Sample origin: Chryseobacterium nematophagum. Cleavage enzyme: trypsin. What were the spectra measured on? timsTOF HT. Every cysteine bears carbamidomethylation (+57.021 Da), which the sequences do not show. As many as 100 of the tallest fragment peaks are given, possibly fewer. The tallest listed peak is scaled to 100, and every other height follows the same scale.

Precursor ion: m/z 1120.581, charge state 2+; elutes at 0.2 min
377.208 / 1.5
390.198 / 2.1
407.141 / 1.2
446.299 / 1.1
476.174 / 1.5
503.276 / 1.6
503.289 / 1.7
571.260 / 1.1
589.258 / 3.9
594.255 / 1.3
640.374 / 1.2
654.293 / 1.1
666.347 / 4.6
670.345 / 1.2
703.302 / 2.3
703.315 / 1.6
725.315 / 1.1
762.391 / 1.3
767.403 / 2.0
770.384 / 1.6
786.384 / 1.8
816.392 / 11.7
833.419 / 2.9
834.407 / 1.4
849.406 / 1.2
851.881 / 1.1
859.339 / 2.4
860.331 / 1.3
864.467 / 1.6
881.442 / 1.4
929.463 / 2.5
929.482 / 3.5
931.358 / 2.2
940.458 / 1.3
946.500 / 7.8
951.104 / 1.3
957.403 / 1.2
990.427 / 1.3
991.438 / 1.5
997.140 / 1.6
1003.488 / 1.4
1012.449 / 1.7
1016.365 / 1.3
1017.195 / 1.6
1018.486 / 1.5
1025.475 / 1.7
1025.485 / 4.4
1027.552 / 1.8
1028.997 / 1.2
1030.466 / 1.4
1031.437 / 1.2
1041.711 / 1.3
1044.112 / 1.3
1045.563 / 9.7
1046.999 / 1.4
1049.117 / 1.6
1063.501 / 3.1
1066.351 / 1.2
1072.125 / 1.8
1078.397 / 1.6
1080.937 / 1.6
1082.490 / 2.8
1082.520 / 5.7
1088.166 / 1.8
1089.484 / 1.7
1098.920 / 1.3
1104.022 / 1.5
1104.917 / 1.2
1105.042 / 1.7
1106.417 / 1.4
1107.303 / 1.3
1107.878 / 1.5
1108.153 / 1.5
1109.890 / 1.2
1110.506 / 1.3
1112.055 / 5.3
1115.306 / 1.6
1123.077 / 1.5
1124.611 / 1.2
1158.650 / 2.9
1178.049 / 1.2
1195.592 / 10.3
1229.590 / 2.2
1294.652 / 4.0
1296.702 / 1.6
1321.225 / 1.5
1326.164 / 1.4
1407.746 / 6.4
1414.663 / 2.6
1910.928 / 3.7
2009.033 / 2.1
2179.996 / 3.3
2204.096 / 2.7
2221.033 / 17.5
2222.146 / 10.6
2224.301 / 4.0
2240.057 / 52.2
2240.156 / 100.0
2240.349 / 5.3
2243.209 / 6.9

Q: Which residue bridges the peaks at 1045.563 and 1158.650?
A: Observed difference: 113.087. Matching residue: leucine or isoleucine (L/I). Residue mass: 113.084.

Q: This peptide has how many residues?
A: The peptide has 21 residues.

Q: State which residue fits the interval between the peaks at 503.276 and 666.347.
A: They sit 163.071 apart, and that matches tyrosine (Y) (residue mass 163.063).

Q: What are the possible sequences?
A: QSYGGLNIIVLGSGNTYIENK
Chance of being right: 0.99

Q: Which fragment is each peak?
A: y3 390.198; y4 503.276; y5 666.347; y6 767.403; y7 881.442; y9 1025.485; y10 1082.520; y11 1195.592; y12 1294.652; y13 1407.746; b8 833.419; b9 946.500; b10 1045.563; b11 1158.650; b5-17 476.174; b6-17 589.258; b7-17 703.302; b8-17 816.392; b9-17 929.482; b10-18 1027.552; precursor-17^2 1112.055; precursor 2240.156

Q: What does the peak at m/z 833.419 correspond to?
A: m/z 833.419, ion b8, the first 8 residues (QSYGGLNI), charge 1+.

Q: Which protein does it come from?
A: Glycogen synthase (glgA, A0A3M7TH12), residues 317 to 337.

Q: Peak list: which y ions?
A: y3, y4, y5, y6, y7, y9, y10, y11, y12 and y13.

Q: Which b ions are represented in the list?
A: b8, b9, b10 and b11.